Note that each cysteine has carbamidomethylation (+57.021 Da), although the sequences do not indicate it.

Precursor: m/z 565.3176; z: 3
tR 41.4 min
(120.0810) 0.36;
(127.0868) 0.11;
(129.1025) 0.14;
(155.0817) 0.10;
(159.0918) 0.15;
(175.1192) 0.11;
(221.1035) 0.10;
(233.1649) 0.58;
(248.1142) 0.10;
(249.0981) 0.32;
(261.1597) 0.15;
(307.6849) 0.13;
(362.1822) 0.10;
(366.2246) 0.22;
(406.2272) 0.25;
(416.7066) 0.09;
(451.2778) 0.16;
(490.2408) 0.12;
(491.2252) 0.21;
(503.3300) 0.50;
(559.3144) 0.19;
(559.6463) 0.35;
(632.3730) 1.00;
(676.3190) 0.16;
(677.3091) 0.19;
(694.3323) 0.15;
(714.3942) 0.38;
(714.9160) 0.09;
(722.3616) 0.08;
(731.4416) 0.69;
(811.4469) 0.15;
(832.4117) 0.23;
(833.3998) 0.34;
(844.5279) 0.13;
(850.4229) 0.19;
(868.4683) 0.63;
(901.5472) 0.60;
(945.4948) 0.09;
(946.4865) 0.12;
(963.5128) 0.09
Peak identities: imm(W) (159.0918); y1 (175.1192); b2-H2O (248.1142); b2-NH3 (249.0981); y5-H2O++ (307.6849); b3-NH3 (362.1822); y6++ (366.2246); b7-H2O++ (416.7066); y8++ (451.2778); b4-H2O (490.2408); b4-NH3 (491.2252); y4 (503.3300); parent-H2O+++ (559.3144); parent-NH3+++ (559.6463); y5 (632.3730); b5-H2O (676.3190); b5-NH3 (677.3091); b5 (694.3323); y12++ (714.9160); y6 (731.4416); b7-H2O (832.4117); b7-NH3 (833.3998); y7 (844.5279); b7 (850.4229); y8 (901.5472); b8-H2O (945.4948); b8-NH3 (946.4865); b8 (963.5128)
Possible sequences:
#1 QHLEWVGLVESKIR - confident
Modifications: none
Molecular formula: C77H124N22O21
Calculated monoisotopic mass: 1692.9311 Da
Explained intensity: 69%
Bonds covered: 8 of 13
Measured neutral mass: 1692.931 Da
Residues the ladder does not order: Q1-H2, L3-W5, S11-I13

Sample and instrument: Conditions of this sample: run type: standard. The fragmentation method was HCD. Material: synthetic peptides.